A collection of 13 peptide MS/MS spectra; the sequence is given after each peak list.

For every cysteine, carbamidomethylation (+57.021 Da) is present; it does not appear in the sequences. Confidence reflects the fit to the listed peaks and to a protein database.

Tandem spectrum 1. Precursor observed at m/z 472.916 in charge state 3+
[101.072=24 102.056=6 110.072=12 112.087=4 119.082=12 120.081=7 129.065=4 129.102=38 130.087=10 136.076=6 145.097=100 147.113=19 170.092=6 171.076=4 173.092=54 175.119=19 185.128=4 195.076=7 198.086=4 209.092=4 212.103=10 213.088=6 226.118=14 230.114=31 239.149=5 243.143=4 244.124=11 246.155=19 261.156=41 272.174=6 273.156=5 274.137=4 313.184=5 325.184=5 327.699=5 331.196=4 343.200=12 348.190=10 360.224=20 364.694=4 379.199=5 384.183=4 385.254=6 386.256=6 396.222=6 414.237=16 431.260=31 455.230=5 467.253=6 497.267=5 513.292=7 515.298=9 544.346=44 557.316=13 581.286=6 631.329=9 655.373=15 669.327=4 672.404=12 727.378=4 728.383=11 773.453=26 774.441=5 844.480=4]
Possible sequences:
1. VRFQEAEERPR: 90%
Bonds covered: 5 of 10
Organism: Rattus norvegicus
Order taken from the database: V1-R2, F3-E5, A6-E7, E8-R9
Fragment ions: Imm-Q (101.07); Imm-E (102.06); Imm-R-NH3 (112.09); b(2)-NH3 2+ (120.08); y(1) (175.12); b(2)-NH3 (239.15); y(2) (272.17); y(6) 2+ (379.20); b(4)-H2O (513.29); y(4) (557.32); y(9) 2+ (581.29); y(5)-NH3 (669.33)

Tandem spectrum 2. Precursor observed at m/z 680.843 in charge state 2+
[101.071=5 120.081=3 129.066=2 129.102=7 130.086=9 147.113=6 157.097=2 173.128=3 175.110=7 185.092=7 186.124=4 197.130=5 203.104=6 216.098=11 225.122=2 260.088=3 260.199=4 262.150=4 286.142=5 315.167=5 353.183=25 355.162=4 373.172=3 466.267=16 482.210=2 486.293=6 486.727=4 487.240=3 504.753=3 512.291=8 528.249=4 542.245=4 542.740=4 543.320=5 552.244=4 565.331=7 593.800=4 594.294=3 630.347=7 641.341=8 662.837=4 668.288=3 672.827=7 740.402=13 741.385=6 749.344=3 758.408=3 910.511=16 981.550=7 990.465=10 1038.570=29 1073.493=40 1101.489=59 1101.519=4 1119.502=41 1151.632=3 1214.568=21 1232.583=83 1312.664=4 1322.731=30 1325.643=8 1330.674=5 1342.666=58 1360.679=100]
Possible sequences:
1. KEHM[+15.9949]ETTLDIK: 90%
Bonds covered: 4 of 10
Organism: Rattus norvegicus
Order taken from the database: E2-M4, E5-D9
Fragment ions: y(1)-H2O (129.10); y(1)-NH3 (130.09); y(1) (147.11); y(2) (260.20); b(4) (542.25); b(9)-NH3 2+ (542.74); a(9) (1073.49); b(9) (1101.49); b(10) (1214.57); y(10) (1232.58); parent (1360.68)

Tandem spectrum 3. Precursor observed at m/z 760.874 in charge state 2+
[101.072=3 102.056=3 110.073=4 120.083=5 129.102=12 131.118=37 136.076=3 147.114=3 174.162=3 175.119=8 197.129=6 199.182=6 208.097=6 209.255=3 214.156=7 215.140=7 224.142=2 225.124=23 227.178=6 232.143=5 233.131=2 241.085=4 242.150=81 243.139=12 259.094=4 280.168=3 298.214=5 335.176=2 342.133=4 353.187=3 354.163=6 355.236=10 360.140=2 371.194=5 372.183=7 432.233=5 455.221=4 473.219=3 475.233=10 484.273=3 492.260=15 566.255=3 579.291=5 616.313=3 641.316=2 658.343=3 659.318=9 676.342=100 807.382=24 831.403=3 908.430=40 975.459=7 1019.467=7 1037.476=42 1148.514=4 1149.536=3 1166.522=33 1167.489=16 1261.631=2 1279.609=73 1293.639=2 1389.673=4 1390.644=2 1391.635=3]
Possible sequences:
1. LQLEETMPSPYGR: 99%
Bonds covered: 10 of 12
Organism: Rattus norvegicus
Order taken from the database: L1-Q2, P10-Y11
Fragment ions: Imm-Q (101.07); Imm-E (102.06); Imm-Y (136.08); y(1) (175.12); a(2) (214.16); b(2)-H2O (224.14); b(2)-NH3 (225.12); y(2) (232.14); int(EE-H2O) (241.09); b(2) (242.15); int(EE) (259.09); int(EET-H2O) (342.13); b(3) (355.24); int(EET) (360.14); int(QLE) (371.19); y(4)-NH3 (475.23); b(4) (484.27); y(4) (492.26); y(5) (579.29); y(6)-H2O (658.34); y(6)-NH3 (659.32); y(6) (676.34); y(7) (807.38); y(8) (908.43); y(9)-H2O (1019.47); y(9) (1037.48); y(10)-H2O (1148.51); y(10) (1166.52); y(11) (1279.61); y(12)-H2O (1389.67); y(12)-NH3 (1390.64)

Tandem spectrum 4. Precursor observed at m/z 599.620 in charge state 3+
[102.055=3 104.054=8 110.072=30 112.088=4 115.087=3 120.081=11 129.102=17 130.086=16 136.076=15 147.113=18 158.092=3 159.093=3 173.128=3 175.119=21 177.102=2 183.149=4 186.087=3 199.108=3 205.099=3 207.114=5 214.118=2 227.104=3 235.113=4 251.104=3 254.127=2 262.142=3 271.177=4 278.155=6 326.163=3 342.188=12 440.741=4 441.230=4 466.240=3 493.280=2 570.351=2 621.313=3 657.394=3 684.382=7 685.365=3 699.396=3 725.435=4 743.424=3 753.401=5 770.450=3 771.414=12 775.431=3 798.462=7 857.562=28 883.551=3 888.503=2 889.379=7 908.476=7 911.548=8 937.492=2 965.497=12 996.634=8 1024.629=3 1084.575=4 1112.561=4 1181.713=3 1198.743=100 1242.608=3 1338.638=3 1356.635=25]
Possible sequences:
1. WRLVESHGFEDYMK: 99%
Bonds covered: 9 of 13
Organism: Rattus norvegicus
Order taken from the database: W1-E5
Fragment ions: Imm-E (102.06); Imm-M (104.05); Imm-H (110.07); Imm-R-NH3 (112.09); Imm-F (120.08); y(1)-H2O (129.10); y(1)-NH3 (130.09); Imm-Y (136.08); y(1) (147.11); Imm-W (159.09); y(2) (278.16); b(2)-NH3 (326.16); b(10) 2+ (621.31); b(5) (684.38); a(6) (743.42); b(6)-H2O (753.40); b(6) (771.41); y(7) (889.38); b(7) (908.48); b(8) (965.50); a(9) (1084.58); b(9) (1112.56); b(11)-H2O (1338.64); b(11) (1356.64)

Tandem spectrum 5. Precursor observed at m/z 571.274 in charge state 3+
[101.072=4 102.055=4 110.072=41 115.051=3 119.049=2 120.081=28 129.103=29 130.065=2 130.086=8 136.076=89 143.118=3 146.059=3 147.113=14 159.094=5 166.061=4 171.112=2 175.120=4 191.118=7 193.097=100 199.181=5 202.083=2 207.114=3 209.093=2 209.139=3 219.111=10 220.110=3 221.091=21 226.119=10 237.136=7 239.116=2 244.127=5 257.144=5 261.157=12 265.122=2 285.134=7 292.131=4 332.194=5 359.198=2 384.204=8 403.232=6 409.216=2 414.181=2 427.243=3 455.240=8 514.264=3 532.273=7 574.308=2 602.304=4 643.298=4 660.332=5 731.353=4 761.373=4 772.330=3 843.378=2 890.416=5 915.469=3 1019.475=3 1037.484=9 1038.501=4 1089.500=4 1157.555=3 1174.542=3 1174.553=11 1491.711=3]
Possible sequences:
1. GYAFVHFETQEAANK: 99%
Bonds covered: 12 of 14
Order taken from the database: G1-Y2, F4-V5
Fragment ions: Imm-Q (101.07); Imm-E (102.06); Imm-H (110.07); Imm-F (120.08); y(1)-H2O (129.10); y(1)-NH3 (130.09); Imm-Y (136.08); y(1) (147.11); int(AF-CO) (191.12); a(2) (193.10); int(VH-CO) (209.14); int(AF) (219.11); b(2) (221.09); int(VH) (237.14); y(2)-NH3 (244.13); y(2) (261.16); int(HF) (285.13); b(3) (292.13); y(3) (332.19); int(FVH) (384.20); y(4) (403.23); int(AFVH) (455.24); y(5)-H2O (514.26); y(5) (532.27); y(6)-NH3 (643.30); y(6) (660.33); y(7) (761.37); y(8) (890.42); y(9)-H2O (1019.48); y(9) (1037.48); y(10) (1174.55); y(13) (1491.71)

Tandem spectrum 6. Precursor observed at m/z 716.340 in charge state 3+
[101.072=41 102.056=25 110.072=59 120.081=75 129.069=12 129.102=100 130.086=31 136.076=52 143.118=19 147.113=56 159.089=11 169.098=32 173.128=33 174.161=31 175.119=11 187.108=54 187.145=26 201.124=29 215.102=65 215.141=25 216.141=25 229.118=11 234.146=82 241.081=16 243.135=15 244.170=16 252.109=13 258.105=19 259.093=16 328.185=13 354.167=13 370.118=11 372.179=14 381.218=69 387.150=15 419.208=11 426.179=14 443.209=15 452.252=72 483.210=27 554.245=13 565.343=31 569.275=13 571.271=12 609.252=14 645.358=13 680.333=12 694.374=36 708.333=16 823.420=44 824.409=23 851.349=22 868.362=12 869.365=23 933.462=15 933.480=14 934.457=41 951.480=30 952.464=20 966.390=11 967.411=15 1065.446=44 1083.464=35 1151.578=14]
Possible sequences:
1. VDLENHCQSLQEELAFSK: 99%
Bonds covered: 15 of 17
Organism: Rattus norvegicus
Order taken from the database: V1-D2, E4-N5
Fragment ions: Imm-Q (101.07); Imm-E (102.06); Imm-H (110.07); Imm-F (120.08); y(1)-H2O (129.10); y(1)-NH3 (130.09); y(1) (147.11); int(SL-CO) (173.13); a(2) (187.11); int(SL) (201.12); b(2) (215.10); int(LE-CO) (215.14); int(DL) (229.12); y(2) (234.15); int(EE-H2O) (241.08); int(LE) (243.14); int(NH) (252.11); int(EE) (259.09); b(3) (328.19); int(EEL-H2O) (354.17); int(EEL) (372.18); y(3) (381.22); int(QEE) (387.15); b(7)-NH3 2+ (426.18); y(4) (452.25); b(5)-NH3 (554.25); y(5) (565.34); b(5) (571.27); a(6) (680.33); y(6) (694.37); b(6) (708.33); y(7) (823.42); b(7)-NH3 (851.35); b(7) (868.36); y(8)-H2O (933.46); y(8)-NH3 (934.46); y(8) (951.48); b(9)-H2O (1065.45); b(9) (1083.46); y(10) (1151.58)

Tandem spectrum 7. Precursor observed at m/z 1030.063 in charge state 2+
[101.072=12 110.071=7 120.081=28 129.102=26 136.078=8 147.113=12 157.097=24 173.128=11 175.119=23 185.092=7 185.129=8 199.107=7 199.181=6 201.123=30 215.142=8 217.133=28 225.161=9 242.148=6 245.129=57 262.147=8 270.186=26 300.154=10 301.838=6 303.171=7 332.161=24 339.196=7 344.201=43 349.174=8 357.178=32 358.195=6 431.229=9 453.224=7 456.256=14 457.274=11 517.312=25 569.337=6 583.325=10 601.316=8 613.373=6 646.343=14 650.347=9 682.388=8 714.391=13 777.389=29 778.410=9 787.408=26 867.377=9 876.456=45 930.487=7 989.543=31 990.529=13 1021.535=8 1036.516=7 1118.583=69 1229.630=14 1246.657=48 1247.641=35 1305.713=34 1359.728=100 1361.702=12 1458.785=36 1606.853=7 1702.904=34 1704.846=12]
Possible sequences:
1. GVLSPFVLQEIVMETLQR: 99%
Bonds covered: 13 of 17
Organism: Rattus norvegicus
Order taken from the database: G1-V2, P5-F6, T15-Q17
Fragment ions: Imm-Q (101.07); Imm-F (120.08); a(2) (129.10); b(2) (157.10); int(LS-CO) (173.13); y(1) (175.12); int(SP) (185.09); int(LS) (201.12); int(PF-CO) (217.13); int(LQ) (242.15); int(PF) (245.13); b(3) (270.19); int(SPF) (332.16); b(4)-H2O (339.20); int(IVM) (344.20); int(SPFV) (431.23); y(4) (517.31); b(6)-H2O (583.33); y(5) (646.34); b(7)-H2O (682.39); y(6) (777.39); y(7) (876.46); y(8) (989.54); parent-NH3 2+ (1021.54); y(9) (1118.58); y(10)-NH3 (1229.63); y(10) (1246.66); y(11) (1359.73); y(12) (1458.79); y(14) (1702.90)

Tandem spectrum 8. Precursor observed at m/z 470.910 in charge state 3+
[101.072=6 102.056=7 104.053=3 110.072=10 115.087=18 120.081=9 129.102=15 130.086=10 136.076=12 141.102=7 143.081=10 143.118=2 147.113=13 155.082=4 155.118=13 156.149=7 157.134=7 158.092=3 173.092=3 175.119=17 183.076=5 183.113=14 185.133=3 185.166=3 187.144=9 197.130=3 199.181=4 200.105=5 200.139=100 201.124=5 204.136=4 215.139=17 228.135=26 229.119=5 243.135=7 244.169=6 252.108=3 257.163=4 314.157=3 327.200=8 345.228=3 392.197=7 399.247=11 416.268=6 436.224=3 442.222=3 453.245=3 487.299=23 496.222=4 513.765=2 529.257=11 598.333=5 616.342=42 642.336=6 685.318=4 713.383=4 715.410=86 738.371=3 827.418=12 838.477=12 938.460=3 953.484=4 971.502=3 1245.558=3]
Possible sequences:
1. AALEAQNALHNMK: 99%
Bonds covered: 8 of 12
Organism: Rattus norvegicus
Order taken from the database: L3-E4, A5-Q6, N11-M12
Fragment ions: Imm-Q (101.07); Imm-E (102.06); Imm-M (104.05); Imm-H (110.07); a(2) (115.09); y(1)-H2O (129.10); y(1)-NH3 (130.09); b(2) (143.08); y(1) (147.11); y(3) (392.20); y(9) 2+ (513.77); y(4) (529.26); y(5) (642.34); y(6) (713.38); y(7) (827.42); y(8)-NH3 (938.46)

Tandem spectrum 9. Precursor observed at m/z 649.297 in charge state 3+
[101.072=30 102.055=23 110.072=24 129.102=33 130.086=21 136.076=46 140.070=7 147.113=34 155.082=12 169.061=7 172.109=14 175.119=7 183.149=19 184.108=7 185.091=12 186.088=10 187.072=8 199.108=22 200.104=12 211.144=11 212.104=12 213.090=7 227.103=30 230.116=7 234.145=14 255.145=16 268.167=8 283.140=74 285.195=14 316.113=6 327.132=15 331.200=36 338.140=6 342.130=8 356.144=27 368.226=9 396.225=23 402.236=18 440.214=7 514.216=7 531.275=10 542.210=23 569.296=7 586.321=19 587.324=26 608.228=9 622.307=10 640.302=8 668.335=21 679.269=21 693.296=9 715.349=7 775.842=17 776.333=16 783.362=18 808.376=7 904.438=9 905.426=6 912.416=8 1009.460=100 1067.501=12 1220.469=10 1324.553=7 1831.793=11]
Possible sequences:
1. LPGQPEEGEPEDHEAPSK: 99%
Bonds covered: 14 of 17
Organism: Rattus norvegicus
Order taken from the database: L1-P2, P5-E6, E7-G8
Fragment ions: Imm-Q (101.07); Imm-E (102.06); Imm-H (110.07); y(1)-H2O (129.10); y(1)-NH3 (130.09); y(1) (147.11); a(2) (183.15); b(2) (211.14); y(2) (234.15); b(3) (268.17); int(PGQ) (283.14); int(EEG) (316.11); y(3) (331.20); int(PED) (342.13); int(PEE) (356.14); b(4) (396.23); y(4) (402.24); y(5) (531.28); int(PEEGE) (542.21); int(PEDHE) (608.23); y(6) (668.34); int(PEDHEA) (679.27); y(14) 2+ (775.84); y(7) (783.36); b(8) (808.38); y(8) (912.42); y(9) (1009.46); y(12) (1324.55)

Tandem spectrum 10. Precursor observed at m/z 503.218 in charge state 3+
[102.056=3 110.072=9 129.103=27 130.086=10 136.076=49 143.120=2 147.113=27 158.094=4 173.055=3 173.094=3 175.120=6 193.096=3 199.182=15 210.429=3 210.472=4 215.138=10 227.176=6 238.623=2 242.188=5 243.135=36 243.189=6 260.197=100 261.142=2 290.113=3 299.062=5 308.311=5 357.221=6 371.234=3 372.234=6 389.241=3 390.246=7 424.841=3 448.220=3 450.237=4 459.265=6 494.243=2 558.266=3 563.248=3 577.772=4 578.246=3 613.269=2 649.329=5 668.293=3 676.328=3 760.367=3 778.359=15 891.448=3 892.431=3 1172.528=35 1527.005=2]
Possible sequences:
1. DGYGGSRDSYTSSR: 90%
Bonds covered: 5 of 13
Order taken from the database: D1-G2, G5-Y10, T11-S13
Fragment ions: Imm-Y (136.08); y(1)-NH3 (158.09); b(2) (173.06); y(1) (175.12); y(4) (450.24); y(10) 2+ (558.27); y(11)-H2O 2+ (577.77); y(11)-NH3 2+ (578.25); y(12) 2+ (668.29); y(11) (1172.53)

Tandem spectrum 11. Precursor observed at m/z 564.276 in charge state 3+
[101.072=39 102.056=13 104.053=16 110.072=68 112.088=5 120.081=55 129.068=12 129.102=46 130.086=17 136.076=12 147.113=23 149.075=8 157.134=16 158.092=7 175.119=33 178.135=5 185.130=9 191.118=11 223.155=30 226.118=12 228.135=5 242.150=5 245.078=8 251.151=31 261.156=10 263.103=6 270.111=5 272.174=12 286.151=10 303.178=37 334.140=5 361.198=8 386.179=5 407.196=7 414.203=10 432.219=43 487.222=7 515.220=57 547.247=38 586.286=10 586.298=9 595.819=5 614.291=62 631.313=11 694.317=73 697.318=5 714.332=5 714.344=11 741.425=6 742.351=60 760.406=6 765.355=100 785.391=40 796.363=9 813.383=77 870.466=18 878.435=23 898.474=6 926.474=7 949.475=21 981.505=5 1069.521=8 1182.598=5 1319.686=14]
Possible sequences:
1. NRDEVQALAFDEQR: 99%
Bonds covered: 11 of 13
Organism: Rattus norvegicus
Order taken from the database: N1-D3
Fragment ions: Imm-Q (101.07); Imm-E (102.06); Imm-R-NH3 (112.09); Imm-F (120.08); int(AL-CO) (157.13); y(1)-NH3 (158.09); y(1) (175.12); int(AL) (185.13); int(VQ) (228.14); int(DE) (245.08); int(FD) (263.10); y(2)-NH3 (286.15); y(2) (303.18); int(AFD) (334.14); b(3) (386.18); b(7) 2+ (407.20); y(3) (432.22); a(4) (487.22); b(4) (515.22); y(4) (547.25); a(5) (586.30); b(5) (614.29); y(5) (694.32); b(6) (742.35); y(6) (765.36); a(7) (785.39); b(7)-NH3 (796.36); b(7) (813.38); y(7) (878.44); a(8) (898.47); b(8) (926.47); y(8) (949.48)

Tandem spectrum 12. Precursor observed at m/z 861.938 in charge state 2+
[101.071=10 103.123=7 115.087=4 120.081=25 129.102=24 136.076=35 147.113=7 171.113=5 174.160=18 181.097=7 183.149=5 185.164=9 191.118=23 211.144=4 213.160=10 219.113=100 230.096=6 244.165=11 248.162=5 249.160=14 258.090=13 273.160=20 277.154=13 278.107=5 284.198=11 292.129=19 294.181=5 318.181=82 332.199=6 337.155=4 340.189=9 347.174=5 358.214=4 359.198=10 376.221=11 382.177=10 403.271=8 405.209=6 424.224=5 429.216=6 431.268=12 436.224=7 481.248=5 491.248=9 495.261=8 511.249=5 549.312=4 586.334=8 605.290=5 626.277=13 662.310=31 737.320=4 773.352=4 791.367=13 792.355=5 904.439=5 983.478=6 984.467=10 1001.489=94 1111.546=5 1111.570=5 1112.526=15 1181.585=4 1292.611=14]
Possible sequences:
1. FAVLYQPLEGNDQTK: 99%
Bonds covered: 11 of 14
Organism: Rattus norvegicus
Order taken from the database: F1-A2, Y5-Q6, L8-E9
Fragment ions: Imm-Q (101.07); Imm-F (120.08); y(1)-H2O (129.10); Imm-Y (136.08); y(1) (147.11); int(AV) (171.11); int(PL-CO) (183.15); int(VL-CO) (185.16); a(2) (191.12); int(PL) (211.14); int(VL) (213.16); b(2) (219.11); y(2) (248.16); int(LY-CO) (249.16); int(LY) (277.15); int(AVL) (284.20); int(YQ) (292.13); b(3) (318.18); int(PLE) (340.19); y(3)-H2O (358.21); y(3)-NH3 (359.20); y(3) (376.22); a(4) (403.27); b(4) (431.27); y(4) (491.25); int(PLEGN) (511.25); y(5) (605.29); int(PLEGND) (626.28); y(6) (662.31); y(7)-H2O (773.35); y(8) (904.44); y(9)-H2O (983.48); y(9)-NH3 (984.47); y(9) (1001.49); y(10)-H2O (1111.55); y(10)-NH3 (1112.53); y(11) (1292.61)

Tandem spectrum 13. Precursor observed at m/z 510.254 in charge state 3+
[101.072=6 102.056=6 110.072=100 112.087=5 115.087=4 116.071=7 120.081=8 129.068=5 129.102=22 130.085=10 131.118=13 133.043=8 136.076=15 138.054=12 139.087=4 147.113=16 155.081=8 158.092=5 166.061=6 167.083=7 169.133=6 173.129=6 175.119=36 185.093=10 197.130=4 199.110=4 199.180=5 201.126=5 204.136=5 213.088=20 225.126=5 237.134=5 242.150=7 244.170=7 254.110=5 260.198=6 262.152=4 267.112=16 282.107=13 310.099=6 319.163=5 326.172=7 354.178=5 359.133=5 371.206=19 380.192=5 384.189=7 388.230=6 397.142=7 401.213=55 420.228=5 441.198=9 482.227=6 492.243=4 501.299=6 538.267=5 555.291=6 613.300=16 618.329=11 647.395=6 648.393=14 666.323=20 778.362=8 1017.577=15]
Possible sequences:
1. HELSAQHIPDPER: 99%
Bonds covered: 7 of 12
Order taken from the database: H1-E2, S4-A5, H7-I8, P9-D10, P11-E12
Fragment ions: Imm-Q (101.07); Imm-E (102.06); Imm-H (110.07); Imm-R-NH3 (112.09); y(1)-NH3 (158.09); y(1) (175.12); b(2) (267.11); int(IPD) (326.17); b(3) (380.19); y(3)-NH3 (384.19); y(3) (401.21); b(5) (538.27); y(5) (613.30); b(6) (666.32)

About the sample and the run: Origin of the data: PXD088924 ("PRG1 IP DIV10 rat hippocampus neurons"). Origin (species): Rattus norvegicus. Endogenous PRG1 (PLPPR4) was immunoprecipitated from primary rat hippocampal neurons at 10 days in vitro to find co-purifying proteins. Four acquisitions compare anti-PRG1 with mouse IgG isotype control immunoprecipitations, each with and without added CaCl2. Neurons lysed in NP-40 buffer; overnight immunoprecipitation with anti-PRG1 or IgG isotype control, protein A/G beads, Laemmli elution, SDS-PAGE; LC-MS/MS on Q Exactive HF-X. Digested with trypsin. Instrument = Q Exactive HF-X. Fragments with a clear isotope pattern were recalculated as singly charged ions.